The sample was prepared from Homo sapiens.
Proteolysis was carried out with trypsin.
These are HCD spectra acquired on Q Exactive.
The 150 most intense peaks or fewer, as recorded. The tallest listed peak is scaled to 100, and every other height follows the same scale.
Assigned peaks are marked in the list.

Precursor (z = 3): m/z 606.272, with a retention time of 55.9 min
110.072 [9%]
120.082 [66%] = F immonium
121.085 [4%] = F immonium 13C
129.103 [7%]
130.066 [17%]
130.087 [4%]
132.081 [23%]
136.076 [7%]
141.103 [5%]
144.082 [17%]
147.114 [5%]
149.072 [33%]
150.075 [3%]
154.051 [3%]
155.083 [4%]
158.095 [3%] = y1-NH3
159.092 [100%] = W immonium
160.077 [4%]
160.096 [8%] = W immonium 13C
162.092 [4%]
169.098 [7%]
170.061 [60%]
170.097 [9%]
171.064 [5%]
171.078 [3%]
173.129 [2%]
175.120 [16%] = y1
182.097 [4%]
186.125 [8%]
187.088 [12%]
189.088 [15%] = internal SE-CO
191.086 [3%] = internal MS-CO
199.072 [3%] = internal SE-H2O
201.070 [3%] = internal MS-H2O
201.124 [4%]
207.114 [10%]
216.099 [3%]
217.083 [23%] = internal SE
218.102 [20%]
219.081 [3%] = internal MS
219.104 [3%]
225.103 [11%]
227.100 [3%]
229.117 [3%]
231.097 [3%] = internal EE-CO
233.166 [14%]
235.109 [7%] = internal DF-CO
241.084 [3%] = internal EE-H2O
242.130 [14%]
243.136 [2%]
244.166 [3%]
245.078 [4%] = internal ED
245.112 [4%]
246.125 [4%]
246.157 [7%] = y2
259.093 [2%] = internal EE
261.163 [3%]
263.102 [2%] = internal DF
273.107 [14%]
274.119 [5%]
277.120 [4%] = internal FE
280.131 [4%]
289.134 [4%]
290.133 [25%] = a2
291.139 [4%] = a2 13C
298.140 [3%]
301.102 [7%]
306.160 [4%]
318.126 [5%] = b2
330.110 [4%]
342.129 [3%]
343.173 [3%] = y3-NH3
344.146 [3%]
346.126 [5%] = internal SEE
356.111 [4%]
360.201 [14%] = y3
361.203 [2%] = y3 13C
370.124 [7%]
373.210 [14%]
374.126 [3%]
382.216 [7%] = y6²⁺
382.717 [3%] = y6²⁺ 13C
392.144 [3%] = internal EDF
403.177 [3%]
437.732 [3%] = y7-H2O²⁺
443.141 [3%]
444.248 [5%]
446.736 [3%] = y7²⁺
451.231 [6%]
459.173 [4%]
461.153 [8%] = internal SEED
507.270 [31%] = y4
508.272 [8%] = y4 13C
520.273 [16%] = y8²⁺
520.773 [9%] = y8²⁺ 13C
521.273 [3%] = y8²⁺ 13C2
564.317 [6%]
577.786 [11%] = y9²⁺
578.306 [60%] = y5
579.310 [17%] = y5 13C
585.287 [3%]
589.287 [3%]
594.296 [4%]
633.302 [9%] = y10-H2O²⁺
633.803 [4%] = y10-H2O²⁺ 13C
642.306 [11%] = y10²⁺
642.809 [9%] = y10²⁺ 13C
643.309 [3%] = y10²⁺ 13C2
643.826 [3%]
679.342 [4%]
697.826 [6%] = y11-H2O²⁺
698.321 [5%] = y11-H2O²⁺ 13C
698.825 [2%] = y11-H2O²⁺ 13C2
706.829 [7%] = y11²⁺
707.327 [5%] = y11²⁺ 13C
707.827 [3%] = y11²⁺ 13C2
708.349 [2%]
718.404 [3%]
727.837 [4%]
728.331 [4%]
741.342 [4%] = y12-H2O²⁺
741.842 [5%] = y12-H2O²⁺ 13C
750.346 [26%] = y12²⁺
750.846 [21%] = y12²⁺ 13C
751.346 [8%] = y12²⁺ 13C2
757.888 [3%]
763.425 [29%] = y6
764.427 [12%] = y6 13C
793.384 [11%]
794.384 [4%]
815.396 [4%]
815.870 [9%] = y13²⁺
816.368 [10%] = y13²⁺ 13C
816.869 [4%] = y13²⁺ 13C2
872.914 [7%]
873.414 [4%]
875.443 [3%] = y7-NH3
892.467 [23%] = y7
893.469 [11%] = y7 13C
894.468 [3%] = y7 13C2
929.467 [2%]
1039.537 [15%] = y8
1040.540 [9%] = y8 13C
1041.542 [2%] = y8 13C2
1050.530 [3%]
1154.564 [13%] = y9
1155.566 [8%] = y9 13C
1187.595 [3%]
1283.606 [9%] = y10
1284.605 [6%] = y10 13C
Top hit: WMSEEDFEK[+57.0215]AFNAR (prob. 90%)
Mods: carbamidomethylation on K9; Formula: C80H113N21O26S; Matched intensity: 60%; Bonds covered: 13 of 13; Protein match: Phosphoenolpyruvate carboxykinase, cytosolic [GTP] (PCK1, P35558); Location: 116-129; Taxon: Homo sapiens; Neutral mass: 1815.794 Da; Residues the ladder does not order: none